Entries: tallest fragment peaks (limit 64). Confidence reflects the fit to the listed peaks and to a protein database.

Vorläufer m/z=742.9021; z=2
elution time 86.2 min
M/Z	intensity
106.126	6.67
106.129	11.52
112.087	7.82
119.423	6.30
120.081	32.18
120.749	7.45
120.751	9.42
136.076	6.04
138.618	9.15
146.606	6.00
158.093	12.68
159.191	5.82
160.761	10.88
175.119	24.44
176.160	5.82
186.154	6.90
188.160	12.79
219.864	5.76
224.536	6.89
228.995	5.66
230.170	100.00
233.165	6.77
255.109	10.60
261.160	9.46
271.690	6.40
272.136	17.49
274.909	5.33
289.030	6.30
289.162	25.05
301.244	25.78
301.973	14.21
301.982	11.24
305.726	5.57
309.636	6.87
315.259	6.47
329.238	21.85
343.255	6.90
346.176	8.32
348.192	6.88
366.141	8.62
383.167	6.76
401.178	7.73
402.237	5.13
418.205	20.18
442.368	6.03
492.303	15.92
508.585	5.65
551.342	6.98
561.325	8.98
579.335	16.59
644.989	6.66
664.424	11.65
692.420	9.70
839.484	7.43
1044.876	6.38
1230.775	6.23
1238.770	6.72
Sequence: [+229.1629]-VYSLFLDENR
ID confidence: 0.99
Alternatives: none
Elemental formula: C65[13C]4H106N15[15N]O20
Monoisotopic mass: 1483.7874 Da
Precursor error: +1.5 ppm
Explained intensity: 58%
Bond coverage: 8 of 9
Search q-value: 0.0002
From protein: RuvB-like helicase 2 (rept, Q9V3K3)
Position in protein: 425-434
Residues the ladder does not order: L6-D7
Fragment matches:
- 112.087: imm R-17
- 120.081: imm F
- 136.076: imm Y
- 158.093: y1-17
- 175.119: y1
- 230.170: cleaved tag
- 272.136: y2-17
- 289.162: y2
- 301.244: a1
- 329.238: b1
- 348.192: internal SLF
- 401.178: y3-17
- 418.205: y3
- 492.303: b2
- 551.342: a3
- 561.325: b3-18
- 579.335: b3
- 664.424: a4
- 692.420: b4
- 839.484: b5

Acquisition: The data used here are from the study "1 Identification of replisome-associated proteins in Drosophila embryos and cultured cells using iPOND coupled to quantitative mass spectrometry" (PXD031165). The biological source of the sample is Drosophila melanogaster. Sample details: material: whole embryos; time: 3-5 h after egg laying (post-MZT); extract: iPOND streptavidin pull-down of EdU-labelled nascent chromatin; multiplexed conditions: EdU pulse and thymidine chase replicates. The enzyme used for digestion was trypsin. Precursors were fragmented using HCD.